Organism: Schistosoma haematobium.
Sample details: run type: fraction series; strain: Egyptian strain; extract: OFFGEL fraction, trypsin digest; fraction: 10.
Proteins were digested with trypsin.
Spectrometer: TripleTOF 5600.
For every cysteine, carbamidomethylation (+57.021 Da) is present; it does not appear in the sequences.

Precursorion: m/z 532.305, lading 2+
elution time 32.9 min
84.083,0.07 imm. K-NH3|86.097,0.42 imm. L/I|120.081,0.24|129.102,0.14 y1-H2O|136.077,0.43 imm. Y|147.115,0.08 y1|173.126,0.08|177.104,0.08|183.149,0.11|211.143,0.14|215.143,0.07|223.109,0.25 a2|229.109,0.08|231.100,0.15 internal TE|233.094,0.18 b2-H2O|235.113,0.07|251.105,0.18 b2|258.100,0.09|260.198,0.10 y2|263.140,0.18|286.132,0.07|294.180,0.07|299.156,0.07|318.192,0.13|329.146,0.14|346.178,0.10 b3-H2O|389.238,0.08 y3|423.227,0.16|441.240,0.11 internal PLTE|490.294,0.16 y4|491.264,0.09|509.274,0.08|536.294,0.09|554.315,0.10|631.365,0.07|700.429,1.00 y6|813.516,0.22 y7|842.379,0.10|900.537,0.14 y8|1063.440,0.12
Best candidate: YSIPLTELK
Probability: 99%
Modified residues: none; Elemental formula: C50H82N10O15